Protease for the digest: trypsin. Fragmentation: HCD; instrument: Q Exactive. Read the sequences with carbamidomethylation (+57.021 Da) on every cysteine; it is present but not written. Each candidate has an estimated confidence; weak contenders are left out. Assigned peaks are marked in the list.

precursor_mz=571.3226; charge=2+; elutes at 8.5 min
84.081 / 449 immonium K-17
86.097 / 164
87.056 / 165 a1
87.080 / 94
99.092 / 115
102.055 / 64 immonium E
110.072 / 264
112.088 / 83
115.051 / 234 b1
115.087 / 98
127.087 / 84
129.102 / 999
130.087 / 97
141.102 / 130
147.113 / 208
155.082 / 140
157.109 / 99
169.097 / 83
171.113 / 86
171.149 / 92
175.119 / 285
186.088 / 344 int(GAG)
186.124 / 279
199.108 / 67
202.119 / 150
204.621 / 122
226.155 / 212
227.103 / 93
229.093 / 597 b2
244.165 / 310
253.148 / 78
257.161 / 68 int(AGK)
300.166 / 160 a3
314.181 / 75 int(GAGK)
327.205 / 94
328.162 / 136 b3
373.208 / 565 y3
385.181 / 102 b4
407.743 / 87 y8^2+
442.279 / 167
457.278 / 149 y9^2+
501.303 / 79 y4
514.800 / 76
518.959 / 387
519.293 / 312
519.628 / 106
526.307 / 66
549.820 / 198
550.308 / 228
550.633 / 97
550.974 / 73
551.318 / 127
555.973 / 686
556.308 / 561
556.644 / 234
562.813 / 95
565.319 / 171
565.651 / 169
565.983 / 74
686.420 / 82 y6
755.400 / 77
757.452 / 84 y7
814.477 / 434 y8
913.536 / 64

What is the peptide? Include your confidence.
(+43.01)-ANVGAGKKPKE (probable, 85%)

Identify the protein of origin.
Small ribosomal subunit protein eS24 (Rps24, P62849), residues 123 to 133.

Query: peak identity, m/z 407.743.
m/z 407.743 is identified as y8^2+, representing the last 8 residues (GAGKKPKE), charge 2+.

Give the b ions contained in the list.
b1, b2, b3 and b4.

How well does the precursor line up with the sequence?
The calculated value is m/z 571.3198, and the resulting error is +4.8 ppm.